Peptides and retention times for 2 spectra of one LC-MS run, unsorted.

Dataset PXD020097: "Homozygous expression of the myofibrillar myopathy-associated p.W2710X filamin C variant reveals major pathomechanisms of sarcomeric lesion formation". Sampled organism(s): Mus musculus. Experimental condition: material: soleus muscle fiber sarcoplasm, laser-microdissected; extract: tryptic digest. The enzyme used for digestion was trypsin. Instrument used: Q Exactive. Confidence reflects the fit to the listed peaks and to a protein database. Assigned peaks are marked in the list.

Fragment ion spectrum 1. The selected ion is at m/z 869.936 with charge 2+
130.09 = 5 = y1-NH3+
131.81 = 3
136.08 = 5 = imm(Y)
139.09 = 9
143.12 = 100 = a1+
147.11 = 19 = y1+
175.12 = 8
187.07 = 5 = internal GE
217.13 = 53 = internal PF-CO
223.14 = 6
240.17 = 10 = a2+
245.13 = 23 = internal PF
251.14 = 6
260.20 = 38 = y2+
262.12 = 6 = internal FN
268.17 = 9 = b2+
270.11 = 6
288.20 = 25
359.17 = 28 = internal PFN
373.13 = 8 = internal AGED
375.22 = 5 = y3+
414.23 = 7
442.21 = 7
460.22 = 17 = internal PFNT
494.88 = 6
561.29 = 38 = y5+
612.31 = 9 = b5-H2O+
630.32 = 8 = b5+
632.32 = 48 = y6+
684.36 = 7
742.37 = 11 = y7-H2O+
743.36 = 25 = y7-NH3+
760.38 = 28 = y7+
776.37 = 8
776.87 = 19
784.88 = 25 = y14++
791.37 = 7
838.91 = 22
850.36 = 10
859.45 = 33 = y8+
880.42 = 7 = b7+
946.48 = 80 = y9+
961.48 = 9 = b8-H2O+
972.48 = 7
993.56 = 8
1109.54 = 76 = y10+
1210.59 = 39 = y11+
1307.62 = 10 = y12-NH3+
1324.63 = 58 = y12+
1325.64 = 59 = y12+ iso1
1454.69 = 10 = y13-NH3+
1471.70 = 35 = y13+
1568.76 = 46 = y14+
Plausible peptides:
1. (cam)-LPFNTYSVQAGEDLK (probable)
Elution time: 66.3 minutes

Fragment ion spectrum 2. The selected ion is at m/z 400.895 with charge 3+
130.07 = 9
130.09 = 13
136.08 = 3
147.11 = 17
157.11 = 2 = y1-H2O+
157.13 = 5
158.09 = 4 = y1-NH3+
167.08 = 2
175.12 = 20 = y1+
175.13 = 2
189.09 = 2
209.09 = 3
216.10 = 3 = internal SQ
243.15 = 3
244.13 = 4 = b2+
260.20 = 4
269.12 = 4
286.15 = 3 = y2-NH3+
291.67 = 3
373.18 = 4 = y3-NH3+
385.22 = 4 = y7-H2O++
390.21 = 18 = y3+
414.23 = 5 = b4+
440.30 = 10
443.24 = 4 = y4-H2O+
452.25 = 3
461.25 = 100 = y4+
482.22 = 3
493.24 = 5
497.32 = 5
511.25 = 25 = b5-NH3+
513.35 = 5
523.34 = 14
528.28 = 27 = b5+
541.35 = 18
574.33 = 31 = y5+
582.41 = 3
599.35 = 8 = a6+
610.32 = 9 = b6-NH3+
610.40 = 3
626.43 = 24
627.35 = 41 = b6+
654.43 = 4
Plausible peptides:
1. KN(deam)GINVIASQR (confident)
Elution time: 32.2 minutes